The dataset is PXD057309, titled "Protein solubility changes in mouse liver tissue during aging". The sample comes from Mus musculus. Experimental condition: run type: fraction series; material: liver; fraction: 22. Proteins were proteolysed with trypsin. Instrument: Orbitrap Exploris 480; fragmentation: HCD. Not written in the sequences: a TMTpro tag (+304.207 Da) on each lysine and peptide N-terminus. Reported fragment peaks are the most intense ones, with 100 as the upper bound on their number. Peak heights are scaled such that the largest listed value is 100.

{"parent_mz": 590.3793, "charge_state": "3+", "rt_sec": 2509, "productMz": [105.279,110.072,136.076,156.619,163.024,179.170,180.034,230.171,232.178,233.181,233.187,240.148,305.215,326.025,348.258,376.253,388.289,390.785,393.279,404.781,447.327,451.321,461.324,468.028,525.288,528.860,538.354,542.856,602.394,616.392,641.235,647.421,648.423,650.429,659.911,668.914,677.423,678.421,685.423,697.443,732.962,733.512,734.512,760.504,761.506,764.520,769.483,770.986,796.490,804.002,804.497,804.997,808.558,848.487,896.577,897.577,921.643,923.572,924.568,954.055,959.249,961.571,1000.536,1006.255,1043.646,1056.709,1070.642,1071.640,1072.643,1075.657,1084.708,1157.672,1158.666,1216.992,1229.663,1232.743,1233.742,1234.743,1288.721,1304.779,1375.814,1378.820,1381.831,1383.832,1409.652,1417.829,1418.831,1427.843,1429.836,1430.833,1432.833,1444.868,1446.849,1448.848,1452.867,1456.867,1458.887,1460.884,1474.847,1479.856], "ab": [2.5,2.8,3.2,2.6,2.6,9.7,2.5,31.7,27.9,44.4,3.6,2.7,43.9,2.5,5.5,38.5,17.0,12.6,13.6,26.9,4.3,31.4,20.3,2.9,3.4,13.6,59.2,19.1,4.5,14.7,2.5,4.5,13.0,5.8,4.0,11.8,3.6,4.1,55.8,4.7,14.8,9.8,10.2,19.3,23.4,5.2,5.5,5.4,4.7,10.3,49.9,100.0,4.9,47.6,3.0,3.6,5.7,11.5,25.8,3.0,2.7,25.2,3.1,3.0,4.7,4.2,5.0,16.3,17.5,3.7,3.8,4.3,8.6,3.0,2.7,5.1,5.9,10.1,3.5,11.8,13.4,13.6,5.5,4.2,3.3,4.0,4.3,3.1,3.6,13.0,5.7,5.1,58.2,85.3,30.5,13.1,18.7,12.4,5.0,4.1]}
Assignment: AKLYFSK 99%
Modified residues: only the fixed ones
Precursor mass error: +5.2 ppm
Intensity explained: 30%
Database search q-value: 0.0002
Protein match: Glycogen debranching enzyme (Agl, F8VPN4)
Species: Mus musculus
Precursor neutral mass: 1768.116 Da
Order not fixed by the main ion series: none
Ion assignments: y1 451.321; y2 538.354; y3 685.423; y4 848.487; y5 961.571; y6^2+ 697.443; b1 376.253; b2 808.558; b2^2+ 404.781; b3 921.643; b3^2+ 461.324; b4 1084.708; b4^2+ 542.856; b5^2+ 616.392; b6^2+ 659.911; a1 348.258; a4 1056.709; Y immonium 136.076; tag ion 305.215